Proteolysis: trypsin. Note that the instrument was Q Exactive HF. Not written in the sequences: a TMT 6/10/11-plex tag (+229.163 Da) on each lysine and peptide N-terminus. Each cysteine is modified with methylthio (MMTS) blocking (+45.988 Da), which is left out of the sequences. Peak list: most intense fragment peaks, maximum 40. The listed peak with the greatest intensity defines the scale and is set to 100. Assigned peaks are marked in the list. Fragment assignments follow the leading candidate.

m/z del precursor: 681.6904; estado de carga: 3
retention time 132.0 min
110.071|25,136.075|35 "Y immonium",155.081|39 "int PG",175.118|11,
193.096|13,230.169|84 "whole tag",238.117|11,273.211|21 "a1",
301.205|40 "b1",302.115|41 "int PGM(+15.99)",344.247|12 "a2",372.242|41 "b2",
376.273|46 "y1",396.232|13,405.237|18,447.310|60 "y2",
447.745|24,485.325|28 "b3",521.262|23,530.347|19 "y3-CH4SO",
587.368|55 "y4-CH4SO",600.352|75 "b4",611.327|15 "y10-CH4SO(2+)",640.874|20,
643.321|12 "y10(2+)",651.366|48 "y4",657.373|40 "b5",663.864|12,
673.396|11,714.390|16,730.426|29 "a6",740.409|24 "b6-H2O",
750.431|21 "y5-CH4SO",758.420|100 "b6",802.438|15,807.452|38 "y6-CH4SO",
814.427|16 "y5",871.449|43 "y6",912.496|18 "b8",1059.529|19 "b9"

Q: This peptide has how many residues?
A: The peptide is 16 residues long.

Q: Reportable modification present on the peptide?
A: Yes. Reportable: oxidation on M9 and oxidation on M14.

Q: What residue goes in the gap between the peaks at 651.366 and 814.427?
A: The peaks are 163.061 apart, matching tyrosine (Y) with residue mass 163.063.

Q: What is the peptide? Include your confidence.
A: AALDGTPGM(+15.99)IGYGM(+15.99)AK
ID confidence: 0.99

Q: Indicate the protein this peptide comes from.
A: Dihydropteridine reductase (Qdpr, Q8BVI4, Mus musculus), residues 136 to 151; the same sequence is also encoded elsewhere (other genes: 1).

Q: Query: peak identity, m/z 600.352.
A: mz=600.352; ion=b4; description=the first 4 residues (AALD), charge 1+

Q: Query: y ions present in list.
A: y1, y2, y4, y5, y6 and y10.

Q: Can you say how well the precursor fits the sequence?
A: -4.3 ppm, based on a calculated m/z of 681.6934.